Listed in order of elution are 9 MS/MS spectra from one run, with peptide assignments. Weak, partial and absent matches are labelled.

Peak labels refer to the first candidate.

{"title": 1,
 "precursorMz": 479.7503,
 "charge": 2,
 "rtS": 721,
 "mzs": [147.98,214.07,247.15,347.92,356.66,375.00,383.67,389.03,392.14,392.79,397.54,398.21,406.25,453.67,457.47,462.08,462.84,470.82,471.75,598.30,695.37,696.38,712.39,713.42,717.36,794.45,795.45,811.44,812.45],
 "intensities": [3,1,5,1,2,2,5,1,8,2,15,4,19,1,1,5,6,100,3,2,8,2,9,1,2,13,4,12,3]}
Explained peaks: 147.98 y1, 247.15 y2, 717.36 y6, 398.21 b3, 598.30 b5, 712.39 b6, 356.66 b6++, 811.44 b7, 406.25 b7++, 695.37 b6-NH3, 794.45 b7-NH3, 470.82 precursor-H2O++, 696.38 b6-NH3 iso1, 713.42 b6 iso1, 795.45 b7-NH3 iso1
Best candidate: QLREANVE
Reliability: 0.99
Calculated monoisotopic mass: 957.4880 Da; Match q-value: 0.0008; Order not shown by the fragments: Q1-L2, E4-A5

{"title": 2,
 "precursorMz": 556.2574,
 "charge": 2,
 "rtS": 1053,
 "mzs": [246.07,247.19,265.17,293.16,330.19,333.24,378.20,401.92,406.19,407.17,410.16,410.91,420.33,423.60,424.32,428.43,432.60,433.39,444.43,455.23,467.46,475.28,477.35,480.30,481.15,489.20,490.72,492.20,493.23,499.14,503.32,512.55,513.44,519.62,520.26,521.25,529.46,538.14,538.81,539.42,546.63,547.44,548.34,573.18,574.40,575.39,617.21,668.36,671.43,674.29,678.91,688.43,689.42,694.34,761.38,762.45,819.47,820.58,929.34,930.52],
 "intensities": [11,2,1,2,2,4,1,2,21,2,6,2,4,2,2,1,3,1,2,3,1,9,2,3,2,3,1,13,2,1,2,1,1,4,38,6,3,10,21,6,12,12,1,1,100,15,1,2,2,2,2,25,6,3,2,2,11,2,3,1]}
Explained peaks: 246.07 y2, 333.24 y3, 420.33 y4, 477.35 y5, 574.40 y6, 688.43 y7, 819.47 y8, 492.20 y9++, 293.16 b2, 538.14 b4, 406.19 b3-H2O, 520.26 b4-H2O, 674.29 b6-H2O, 575.39 y6 iso1, 689.42 y7 iso1, 820.58 y8 iso1
Best candidate: EYMNPGSSVK
Reliability: 0.99
Calculated monoisotopic mass: 1110.5016 Da; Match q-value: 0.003; Order not shown by the fragments: V9-K10

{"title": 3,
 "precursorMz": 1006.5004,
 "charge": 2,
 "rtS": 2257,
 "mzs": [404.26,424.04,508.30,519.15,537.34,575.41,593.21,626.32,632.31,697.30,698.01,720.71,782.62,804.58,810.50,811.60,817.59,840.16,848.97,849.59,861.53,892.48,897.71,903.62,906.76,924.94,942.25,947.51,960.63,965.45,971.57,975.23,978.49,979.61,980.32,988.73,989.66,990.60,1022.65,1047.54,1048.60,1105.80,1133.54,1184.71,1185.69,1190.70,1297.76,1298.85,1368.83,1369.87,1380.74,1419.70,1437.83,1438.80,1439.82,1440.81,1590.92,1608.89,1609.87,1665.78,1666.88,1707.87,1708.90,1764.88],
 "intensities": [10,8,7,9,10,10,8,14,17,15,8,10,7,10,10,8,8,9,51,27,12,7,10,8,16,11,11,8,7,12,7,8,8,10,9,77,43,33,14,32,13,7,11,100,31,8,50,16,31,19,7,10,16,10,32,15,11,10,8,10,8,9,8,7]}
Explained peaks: -
Best candidate: no confident match

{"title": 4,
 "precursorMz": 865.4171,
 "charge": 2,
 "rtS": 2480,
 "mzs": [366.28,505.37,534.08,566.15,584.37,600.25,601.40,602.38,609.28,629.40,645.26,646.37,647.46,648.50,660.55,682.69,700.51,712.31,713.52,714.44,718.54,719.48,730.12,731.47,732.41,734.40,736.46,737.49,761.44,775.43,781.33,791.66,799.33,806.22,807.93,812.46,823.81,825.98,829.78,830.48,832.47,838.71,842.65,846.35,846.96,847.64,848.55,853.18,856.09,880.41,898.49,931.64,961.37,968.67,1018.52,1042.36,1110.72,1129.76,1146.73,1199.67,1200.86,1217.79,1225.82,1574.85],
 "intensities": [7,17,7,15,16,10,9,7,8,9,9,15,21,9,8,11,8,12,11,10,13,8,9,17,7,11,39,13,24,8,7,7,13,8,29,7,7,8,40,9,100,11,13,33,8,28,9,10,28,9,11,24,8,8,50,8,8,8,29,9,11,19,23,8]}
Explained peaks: 660.55 y5, 761.44 y6, 832.47 y7, 931.64 y8, 1018.52 y9, 1146.73 y10, 1217.79 y11, 609.28 y11++, 366.28 b3, 584.37 b5, 712.31 b6, 799.33 b7, 898.49 b8, 1199.67 y11-H2O, 566.15 b5-H2O, 781.33 b7-H2O, 880.41 b8-H2O
Best candidate: SYDFAQSVATDE[+57.0215]VLK
Reliability: 0.35
Other possibilities: SYDFAQSVATD[+57.0215]EVLK (0.35)

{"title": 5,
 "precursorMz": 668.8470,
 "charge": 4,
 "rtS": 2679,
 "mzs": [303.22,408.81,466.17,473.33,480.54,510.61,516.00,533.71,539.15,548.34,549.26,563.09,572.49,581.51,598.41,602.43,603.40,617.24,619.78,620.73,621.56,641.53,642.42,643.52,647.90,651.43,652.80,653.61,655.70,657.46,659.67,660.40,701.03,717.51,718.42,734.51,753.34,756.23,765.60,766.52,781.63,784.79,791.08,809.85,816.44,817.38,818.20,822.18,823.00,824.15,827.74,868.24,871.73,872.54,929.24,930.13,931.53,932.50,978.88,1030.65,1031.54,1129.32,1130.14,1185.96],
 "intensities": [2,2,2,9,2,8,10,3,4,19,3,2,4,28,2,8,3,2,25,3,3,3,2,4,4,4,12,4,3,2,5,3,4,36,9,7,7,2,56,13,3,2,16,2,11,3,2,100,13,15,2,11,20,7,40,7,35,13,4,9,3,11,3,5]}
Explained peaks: -
Best candidate: no confident match

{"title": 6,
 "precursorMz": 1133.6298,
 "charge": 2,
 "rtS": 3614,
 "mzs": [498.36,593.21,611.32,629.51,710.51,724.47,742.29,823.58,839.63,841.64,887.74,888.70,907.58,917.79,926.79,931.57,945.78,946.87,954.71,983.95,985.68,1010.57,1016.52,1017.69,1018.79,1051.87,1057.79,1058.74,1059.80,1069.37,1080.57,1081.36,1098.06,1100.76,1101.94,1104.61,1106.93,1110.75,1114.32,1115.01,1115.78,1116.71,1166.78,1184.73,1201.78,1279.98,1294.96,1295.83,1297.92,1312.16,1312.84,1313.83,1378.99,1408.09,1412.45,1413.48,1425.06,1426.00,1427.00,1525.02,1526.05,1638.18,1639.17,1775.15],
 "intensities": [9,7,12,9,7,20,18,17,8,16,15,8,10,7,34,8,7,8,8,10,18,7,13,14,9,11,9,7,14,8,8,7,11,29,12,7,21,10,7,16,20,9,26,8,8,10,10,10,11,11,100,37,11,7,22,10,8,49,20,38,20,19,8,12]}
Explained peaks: 985.68 y8, 1100.76 y9, 1312.84 y11, 1426.00 y12, 1525.02 y13, 1638.18 y14, 926.79 y16++, 1069.37 y19++, 629.51 b6, 841.64 b8, 954.71 b9, 1166.78 b11, 1295.83 y11-NH3, 1408.09 y12-H2O, 917.79 y16-H2O++, 498.36 b5-H2O, 724.47 b7-H2O, 823.58 b8-H2O, 710.51 b13-H2O++, 1775.15 b16-H2O, 1051.87 b10 or b19-H2O++, 1101.94 y9 iso1, 1313.83 y11 iso1, 1427.00 y12 iso1, 1526.05 y13 iso1, 1639.17 y14 iso1
Best candidate: EAVDTLIVIPN[+0.9840]DRILEIVDK
Reliability: 0.98
Calculated monoisotopic mass: 2265.2468 Da; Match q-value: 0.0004; Order not shown by the fragments: A2-D4, T5-L6, P10-N11, R13-K20

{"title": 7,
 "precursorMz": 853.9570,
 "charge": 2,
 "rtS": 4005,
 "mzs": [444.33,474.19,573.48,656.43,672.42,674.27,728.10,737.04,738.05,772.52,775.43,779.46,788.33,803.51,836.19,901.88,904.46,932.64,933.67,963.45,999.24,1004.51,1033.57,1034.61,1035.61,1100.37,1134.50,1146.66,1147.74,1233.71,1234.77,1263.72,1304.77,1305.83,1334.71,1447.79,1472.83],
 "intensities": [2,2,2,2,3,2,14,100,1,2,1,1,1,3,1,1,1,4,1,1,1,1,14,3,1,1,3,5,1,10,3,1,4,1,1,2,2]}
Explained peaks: 444.33 y4, 672.42 y6, 803.51 y7, 932.64 y8, 1033.57 y9, 1146.66 y10, 1233.71 y11, 1304.77 y12, 1472.83 y14, 737.04 y14++, 772.52 y15++, 474.19 b5, 674.27 b7, 775.43 b8, 904.46 b9, 1134.50 b11, 728.10 y14-H2O++, 656.43 b7-H2O, 933.67 y8 iso1, 1034.61 y9 iso1, 1147.74 y10 iso1, 1234.77 y11 iso1, 1305.83 y12 iso1
Best candidate: YAPAASLTEMVEAILK
Reliability: 0.99
Calculated monoisotopic mass: 1705.8961 Da; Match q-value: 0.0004; Order not shown by the fragments: P3-A4, A13-K16

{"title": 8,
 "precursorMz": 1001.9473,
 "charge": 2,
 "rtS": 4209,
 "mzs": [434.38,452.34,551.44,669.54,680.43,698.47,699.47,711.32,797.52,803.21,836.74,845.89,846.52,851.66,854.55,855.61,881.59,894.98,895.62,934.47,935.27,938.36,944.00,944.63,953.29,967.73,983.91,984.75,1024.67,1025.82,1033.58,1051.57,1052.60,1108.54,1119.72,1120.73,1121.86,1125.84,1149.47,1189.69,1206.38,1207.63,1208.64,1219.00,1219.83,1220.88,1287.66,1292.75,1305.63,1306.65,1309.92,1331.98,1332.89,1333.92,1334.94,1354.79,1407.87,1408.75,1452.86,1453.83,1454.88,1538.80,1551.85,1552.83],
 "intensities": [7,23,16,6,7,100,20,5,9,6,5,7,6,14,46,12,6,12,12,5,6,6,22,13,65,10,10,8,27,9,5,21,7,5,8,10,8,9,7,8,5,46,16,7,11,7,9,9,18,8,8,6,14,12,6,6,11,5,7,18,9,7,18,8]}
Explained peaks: 452.34 y4, 551.44 y5, 698.47 y6, 797.52 y7, 854.55 y8, 967.73 y9, 1024.67 y10, 1125.84 y11, 1292.75 y12, 1407.87 y13, 1538.80 y14, 851.66 y15++, 894.98 y16++, 944.63 y17++, 711.32 b6, 1149.47 b10, 1305.63 b12, 1551.85 b14, 434.38 y4-H2O, 680.43 y6-H2O, 1309.92 y13-H3PO4, 881.59 b8-H3PO4, 938.36 b9-H3PO4, 1051.57 b10-H3PO4, 1108.54 b11-H3PO4, 1207.63 b12-H3PO4, 1287.66 b12-H2O, 1354.79 b13-H3PO4, 1453.83 b14-H3PO4, 953.29 precursor-H3PO4++, 699.47 y6 iso1, 855.61 y8 iso1, 1025.82 y10 iso1, 1052.60 b10-H3PO4 iso1, 1208.64 b12-H3PO4 iso1, 1306.65 b12 iso1, 1408.75 y13 iso1, 1454.88 b14-H3PO4 iso1, 1552.83 b14 iso1
Best candidate: DVSYMDS[+79.9663]TGLGVFVGTFK
Reliability: 0.90
Other possibilities: DVSYMDST[+79.9663]GLGVFVGTFK (0.05)
Calculated monoisotopic mass: 2001.8795 Da; Order not shown by the fragments: G15-K18

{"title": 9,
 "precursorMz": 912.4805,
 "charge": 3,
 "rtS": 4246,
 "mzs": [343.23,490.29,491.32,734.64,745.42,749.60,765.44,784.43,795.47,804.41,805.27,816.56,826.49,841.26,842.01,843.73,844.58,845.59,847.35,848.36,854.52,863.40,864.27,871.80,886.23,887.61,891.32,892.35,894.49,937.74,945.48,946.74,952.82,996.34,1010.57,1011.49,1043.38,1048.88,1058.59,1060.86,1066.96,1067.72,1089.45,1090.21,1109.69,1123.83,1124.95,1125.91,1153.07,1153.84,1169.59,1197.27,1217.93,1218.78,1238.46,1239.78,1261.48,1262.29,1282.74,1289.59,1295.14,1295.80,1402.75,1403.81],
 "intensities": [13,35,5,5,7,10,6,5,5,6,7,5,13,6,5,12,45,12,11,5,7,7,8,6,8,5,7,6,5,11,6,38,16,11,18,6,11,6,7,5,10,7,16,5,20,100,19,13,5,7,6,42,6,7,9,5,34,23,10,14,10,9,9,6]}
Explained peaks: 343.23 y3, 490.29 y4, 847.35 y7, 1010.57 y8, 1109.69 y9, 946.74 y16++, 996.34 y17++, 1218.78 y22++, 745.42 b8, 844.58 b9, 1169.59 b12, 1282.74 b13, 749.60 b15++, 863.40 b17++, 1066.96 b20++, 1123.83 b21++, 1197.27 b22++, 1295.14 b24++, 937.74 y16-H2O++, 826.49 b9-H2O, 854.52 b17-H2O++, 1238.46 y10 or y23-H2O++, 491.32 y4 iso1, 845.59 b9 iso1, 848.36 y7 iso1, 1011.49 y8 iso1
Best candidate: IQ[+0.9840]GIGAGFVPDILNTEVYDEIFPVK
Reliability: 0.80

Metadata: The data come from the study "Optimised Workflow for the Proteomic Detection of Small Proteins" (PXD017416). The analysed material came from Bacillus subtilis subsp. subtilis str. 168. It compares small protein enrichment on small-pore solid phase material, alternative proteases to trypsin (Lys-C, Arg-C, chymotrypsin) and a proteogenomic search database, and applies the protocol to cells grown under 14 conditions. Enzyme: trypsin. Fragmentation was done with CID. Fragment masses are of low resolution, good to about 0.5 m/z.